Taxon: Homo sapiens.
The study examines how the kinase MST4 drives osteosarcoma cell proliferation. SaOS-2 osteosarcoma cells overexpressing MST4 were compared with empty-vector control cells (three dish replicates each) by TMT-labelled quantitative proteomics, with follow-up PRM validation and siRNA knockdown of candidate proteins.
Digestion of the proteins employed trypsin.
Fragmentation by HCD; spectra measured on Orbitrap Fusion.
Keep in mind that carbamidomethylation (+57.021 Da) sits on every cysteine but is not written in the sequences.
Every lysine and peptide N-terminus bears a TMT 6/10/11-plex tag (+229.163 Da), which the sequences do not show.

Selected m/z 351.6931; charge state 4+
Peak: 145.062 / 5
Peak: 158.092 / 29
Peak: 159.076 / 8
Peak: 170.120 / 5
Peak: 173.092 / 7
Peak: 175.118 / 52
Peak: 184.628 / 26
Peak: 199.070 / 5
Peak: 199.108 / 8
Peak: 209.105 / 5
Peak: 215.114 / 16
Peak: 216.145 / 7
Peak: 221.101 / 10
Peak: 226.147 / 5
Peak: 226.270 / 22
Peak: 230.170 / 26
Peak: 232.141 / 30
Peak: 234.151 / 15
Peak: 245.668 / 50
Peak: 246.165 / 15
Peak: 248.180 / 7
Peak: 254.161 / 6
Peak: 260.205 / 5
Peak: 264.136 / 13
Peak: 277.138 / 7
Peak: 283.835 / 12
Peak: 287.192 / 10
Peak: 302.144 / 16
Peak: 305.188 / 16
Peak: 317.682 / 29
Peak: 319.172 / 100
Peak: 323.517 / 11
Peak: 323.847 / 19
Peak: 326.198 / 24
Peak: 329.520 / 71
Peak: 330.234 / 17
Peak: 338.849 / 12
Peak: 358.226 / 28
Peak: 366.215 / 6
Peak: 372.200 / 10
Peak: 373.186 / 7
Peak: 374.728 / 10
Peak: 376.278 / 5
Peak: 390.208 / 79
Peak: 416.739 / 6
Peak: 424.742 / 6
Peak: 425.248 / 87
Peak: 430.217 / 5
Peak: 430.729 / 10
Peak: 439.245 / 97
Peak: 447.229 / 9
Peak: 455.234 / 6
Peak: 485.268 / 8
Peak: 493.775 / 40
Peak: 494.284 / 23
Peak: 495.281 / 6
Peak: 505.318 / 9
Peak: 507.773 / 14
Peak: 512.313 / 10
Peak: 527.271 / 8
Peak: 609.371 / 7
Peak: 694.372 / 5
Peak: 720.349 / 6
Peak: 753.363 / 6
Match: GAHRPEHASGR [0.99]
PTMs: only the fixed ones
Mass error: +3.7 ppm
Cleavages seen: 10 of 10
From protein: Zinc transporter ZIP6 (SLC39A6, Q13433)
Location: 165-175
Taxon: Homo sapiens
Precursor neutral mass: 1402.743 Da
Residues whose order the peaks leave open: none
Fragment matches:
175.12  y1
232.14  y2
319.17  y3
390.21  y4
527.27  y5
264.14  y5 2+
753.36  y7
455.23  y8 2+
373.19  y10 3+
287.19  b1
358.23  b2
495.28  b3
326.20  b4 2+
374.73  b5 2+
439.25  b6 2+
507.77  b7 2+
338.85  b7 3+
158.09  y1-NH3
215.11  y2-NH3
302.14  y3-NH3
372.20  y4-H2O
317.68  b4-NH3 2+
366.22  b5-NH3 2+
430.73  b6-NH3 2+
330.23  a2
145.06  internal SG
159.08  internal AS
209.11  internal AH
254.16  internal RP
230.17  whole tag